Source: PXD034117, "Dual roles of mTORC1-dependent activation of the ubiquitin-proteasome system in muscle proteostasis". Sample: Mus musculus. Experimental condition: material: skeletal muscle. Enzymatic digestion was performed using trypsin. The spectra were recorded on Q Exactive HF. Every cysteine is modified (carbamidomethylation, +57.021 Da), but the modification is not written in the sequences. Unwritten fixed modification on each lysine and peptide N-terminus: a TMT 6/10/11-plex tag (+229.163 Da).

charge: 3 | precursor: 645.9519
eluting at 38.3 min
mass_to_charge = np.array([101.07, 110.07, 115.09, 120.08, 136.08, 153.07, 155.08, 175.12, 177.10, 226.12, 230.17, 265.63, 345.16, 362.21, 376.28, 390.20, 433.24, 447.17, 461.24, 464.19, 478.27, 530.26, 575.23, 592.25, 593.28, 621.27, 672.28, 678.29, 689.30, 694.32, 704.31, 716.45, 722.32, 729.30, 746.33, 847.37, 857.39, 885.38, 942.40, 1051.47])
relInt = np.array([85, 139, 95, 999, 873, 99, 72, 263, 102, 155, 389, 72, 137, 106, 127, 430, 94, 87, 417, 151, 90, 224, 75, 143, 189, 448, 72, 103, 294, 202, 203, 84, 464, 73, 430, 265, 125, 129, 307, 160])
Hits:
* CACTYGFTGPQCER (0.99)
Formula: C77[13C]4H123N22[15N]O26S3; Intensity explained: 87%; Cleavages seen: 12 of 13; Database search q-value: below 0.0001; Protein match: Fibrillin-1 (Fbn1, Q61554); Protein's organism: Mus musculus
What each peak is: 101.07 -> Imm-Q, 120.08 -> Imm-F, 136.08 -> Imm-Y, 155.08 -> internal-GP, 175.12 -> y1, 226.12 -> internal-PQ, 230.17 -> intact tag, 345.16 -> y5^2, 362.21 -> a1, 390.20 -> b1, 433.24 -> a2, 447.17 -> y3-NH3, 461.24 -> b2, 464.19 -> y3, 575.23 -> y4-NH3, 592.25 -> y4, 593.28 -> a3, 621.27 -> b3, 672.28 -> y5-NH3, 689.30 -> y5, 694.32 -> a4, 704.31 -> b4-H2O, 722.32 -> b4, 729.30 -> y6-NH3, 746.33 -> y6, 847.37 -> y7, 857.39 -> a5, 885.38 -> b5, 942.40 -> b6, 1051.47 -> y9